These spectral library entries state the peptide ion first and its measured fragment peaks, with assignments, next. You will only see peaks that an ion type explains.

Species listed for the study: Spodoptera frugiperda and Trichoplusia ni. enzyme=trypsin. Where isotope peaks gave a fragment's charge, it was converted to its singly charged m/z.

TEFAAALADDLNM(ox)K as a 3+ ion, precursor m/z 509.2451
120.0805 425 = F immonium
147.1127 116 = y1
203.1022 198 = a2
231.0978 185 = b2
294.1498 127 = y2
378.1643 138 = b3
408.1925 480 = y3
502.2326 470 = b5-H2O
520.2393 188 = b5
573.2682 549 = b6-H2O
591.2783 707 = b6
636.3036 526 = y5
687.3303 505 = y6-CH4SO
751.3324 1000 = y6
758.3654 222 = y7-CH4SO
822.3632 418 = y7
Estimated confidence: confident, 99%